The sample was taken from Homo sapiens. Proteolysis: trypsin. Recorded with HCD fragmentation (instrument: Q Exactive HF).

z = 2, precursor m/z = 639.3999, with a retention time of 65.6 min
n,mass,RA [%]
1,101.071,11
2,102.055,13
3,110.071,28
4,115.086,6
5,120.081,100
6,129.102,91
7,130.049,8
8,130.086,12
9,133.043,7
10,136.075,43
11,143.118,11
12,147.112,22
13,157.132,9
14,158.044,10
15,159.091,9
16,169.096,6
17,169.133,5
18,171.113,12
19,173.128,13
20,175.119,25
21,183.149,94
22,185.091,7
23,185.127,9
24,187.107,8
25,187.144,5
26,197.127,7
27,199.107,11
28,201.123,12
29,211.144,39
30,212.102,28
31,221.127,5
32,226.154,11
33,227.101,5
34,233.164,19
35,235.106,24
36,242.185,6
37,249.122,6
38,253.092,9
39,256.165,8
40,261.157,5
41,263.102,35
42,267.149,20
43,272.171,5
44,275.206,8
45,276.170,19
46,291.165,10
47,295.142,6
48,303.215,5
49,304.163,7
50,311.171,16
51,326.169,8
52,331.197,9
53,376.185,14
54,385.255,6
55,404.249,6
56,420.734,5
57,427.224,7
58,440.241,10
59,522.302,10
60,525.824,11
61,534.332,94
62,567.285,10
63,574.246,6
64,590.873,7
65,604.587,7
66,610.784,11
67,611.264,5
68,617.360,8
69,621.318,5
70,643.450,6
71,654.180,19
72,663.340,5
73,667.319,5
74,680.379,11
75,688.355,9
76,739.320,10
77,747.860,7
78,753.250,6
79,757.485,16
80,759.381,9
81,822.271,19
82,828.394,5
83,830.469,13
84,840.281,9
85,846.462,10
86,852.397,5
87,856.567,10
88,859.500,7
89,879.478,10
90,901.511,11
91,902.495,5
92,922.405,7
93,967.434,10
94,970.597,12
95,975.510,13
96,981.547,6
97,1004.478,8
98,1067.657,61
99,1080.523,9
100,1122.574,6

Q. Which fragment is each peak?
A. 129.10 y1-H2O, 130.09 y1-NH3, 147.11 y1, 183.15 a2, 211.14 b2, 256.17 int AAI, 275.21 y2, 311.17 int PNV, 525.82 y10-NH3^2, 534.33 y10^2, 567.29 int PNVNAA, 590.87 y11^2, 643.45 y6, 757.49 y7, 856.57 y8, 970.60 y9, 1067.66 y10

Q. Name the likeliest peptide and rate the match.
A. PLPNVNAAILKK - high, 99%

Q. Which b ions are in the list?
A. b2.

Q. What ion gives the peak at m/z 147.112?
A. What appears at m/z 147.112 is y1, namely the last residue (K), charge 1+.

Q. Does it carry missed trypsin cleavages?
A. The enzyme failed to cut after K11, giving a count of 1.